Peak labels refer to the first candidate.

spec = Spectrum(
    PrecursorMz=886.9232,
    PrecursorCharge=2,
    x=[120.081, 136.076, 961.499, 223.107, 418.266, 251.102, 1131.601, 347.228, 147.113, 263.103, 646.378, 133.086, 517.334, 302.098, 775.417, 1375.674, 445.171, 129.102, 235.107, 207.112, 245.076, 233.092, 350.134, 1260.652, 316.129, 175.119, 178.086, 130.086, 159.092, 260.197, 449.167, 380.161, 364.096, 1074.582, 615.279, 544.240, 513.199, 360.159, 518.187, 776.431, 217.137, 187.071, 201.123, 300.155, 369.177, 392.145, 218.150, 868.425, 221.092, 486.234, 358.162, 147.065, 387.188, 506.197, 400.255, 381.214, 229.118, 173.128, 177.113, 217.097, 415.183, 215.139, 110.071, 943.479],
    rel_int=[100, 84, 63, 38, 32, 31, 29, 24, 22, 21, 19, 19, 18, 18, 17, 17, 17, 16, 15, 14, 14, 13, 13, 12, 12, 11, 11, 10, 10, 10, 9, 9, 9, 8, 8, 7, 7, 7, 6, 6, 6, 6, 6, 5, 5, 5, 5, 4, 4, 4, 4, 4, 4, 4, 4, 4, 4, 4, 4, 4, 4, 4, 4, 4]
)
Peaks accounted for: {"147.113": "y1", "260.197": "y2", "347.228": "y3", "418.266": "y4", "517.334": "y5", "646.378": "y6", "775.417": "y7", "961.499": "y8", "1074.582": "y9", "1131.601": "y10", "1260.652": "y11", "1375.674": "y12", "251.102": "b2", "513.199": "b4", "129.102": "y1-H2O", "130.086": "y1-NH3", "400.255": "y4-H2O", "233.092": "b2-H2O", "380.161": "b3-H2O", "223.107": "a2", "173.128": "int(SL-CO)", "187.071": "int(EG)", "201.123": "int(SL)", "207.112": "int(SF-CO)", "217.097": "int(SF-H2O)", "229.118": "int(EV)", "235.107": "int(SF)", "245.076": "int(DE)", "263.103": "int(FD)", "300.155": "int(EGI)", "302.098": "int(DEG)", "316.129": "int(WE)", "350.134": "int(SFD)", "358.162": "int(EEV)", "387.188": "int(EVAS)", "392.145": "int(FDE)", "415.183": "int(DEGI)", "445.171": "int(WEE)", "449.167": "int(FDEG)", "486.234": "int(EGIW)", "544.240": "int(WEEV)", "120.081": "immonium F", "136.076": "immonium Y", "159.092": "immonium W"}
First choice: YSFDEGIWEEVASLK (confident)
Elemental formula: C82H117N17O27; Bond coverage: 13 of 14; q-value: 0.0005; Protein: Kelch-like protein diablo (LOC118267124, A0A2H1WAY1); Protein's organism: Spodoptera frugiperda; Order not fixed by the main ion series: Y1-S2

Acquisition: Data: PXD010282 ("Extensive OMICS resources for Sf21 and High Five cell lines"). The study's record names Spodoptera frugiperda and Trichoplusia ni. Experimental condition: strain: Sf21; material: cells; extract: tryptic peptides, high pH reversed-phase prefractionated; method: MaxQuant Andromeda peak list, HCD FTMS. Cleavage enzyme: trypsin. The software merged each recognised isotope cluster into one peak at charge 1.